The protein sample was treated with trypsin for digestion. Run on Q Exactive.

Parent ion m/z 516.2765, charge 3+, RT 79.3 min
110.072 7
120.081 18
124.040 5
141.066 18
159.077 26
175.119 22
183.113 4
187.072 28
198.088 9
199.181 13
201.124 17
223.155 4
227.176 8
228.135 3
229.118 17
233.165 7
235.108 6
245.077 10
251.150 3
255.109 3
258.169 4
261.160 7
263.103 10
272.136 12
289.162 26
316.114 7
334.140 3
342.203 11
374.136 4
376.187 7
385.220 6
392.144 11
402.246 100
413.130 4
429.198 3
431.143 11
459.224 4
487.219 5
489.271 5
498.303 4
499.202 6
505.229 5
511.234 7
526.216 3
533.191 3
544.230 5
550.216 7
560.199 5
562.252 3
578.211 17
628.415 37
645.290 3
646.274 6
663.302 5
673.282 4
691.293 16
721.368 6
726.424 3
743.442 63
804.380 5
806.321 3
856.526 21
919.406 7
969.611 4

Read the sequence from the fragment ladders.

Precursor at m/z 516.2765 and 3+, hence neutral mass 1545.808 Da.

Take water plus a proton (19.018) as the start and read the y series from the C-terminus:
y1 175.119: +156.101 = R
y2 289.162: +114.043 = N
y3 402.246: +113.084 = L/I
y5 628.415: +226.169 = maybe L/I + L/I
y6 743.442: +115.027 = D
y7 856.526: +113.084 = L/I
y8 969.611: +113.085 = L/I
From the final y ion to the full peptide (MH+): 577.20 = a gap (residues unknown)

With a proton (1.007) as the starting point, the b ladder from the N-terminus reads:
b? 187.072: +186.065 = a gap that fits W, or A + D, or E + G (order open)
b? 316.114: +129.042 = E
b? 431.143: +115.029 = D
b? 578.211: +147.068 = F
b? 691.293: +113.082 = L/I
b? 804.380: +113.087 = L/I
b? 919.406: +115.026 = D

These singly charged ions give only part of the sequence: <gap 186.065>EDFLLD<gap 226.169>LNR. Read L as L or I.

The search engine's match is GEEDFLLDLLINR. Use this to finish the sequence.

186.065 = GE (calculated 186.064)
226.169 = LL (calculated 226.168)
Calculated mass 1545.804 Da; observed 1545.808 Da.

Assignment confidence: high, 99%
Annotation: imm. F at 120.081 | a2 at 159.077 | y1 at 175.119 | b2 at 187.072 | LL-CO internal at 199.181 | LD-CO internal at 201.124 | LL internal at 227.176 | IN internal at 228.135 | LD internal at 229.118 | FL-CO internal at 233.165 | DF-CO internal at 235.108 | ED internal at 245.077 | y4^2+ at 258.169 | FL internal at 261.160 | DF internal at 263.103 | y2-NH3 at 272.136 | y2 at 289.162 | b3 at 316.114 | LLD internal at 342.203 | EDF-H2O internal at 374.136 | DFL internal at 376.187 | y3-NH3 at 385.220 | EDF internal at 392.144 | y3 at 402.246 | b4-H2O at 413.130 | b4 at 431.143 | DFLL internal at 489.271 | y4-NH3 at 498.303 | EDFL internal at 505.229 | a5 at 550.216 | b5-H2O at 560.199 | b5 at 578.211 | y5 at 628.415 | a6 at 663.302 | b6-H2O at 673.282 | b6 at 691.293 | y6 at 743.442 | b7 at 804.380 | y7 at 856.526 | b8 at 919.406 | y8 at 969.611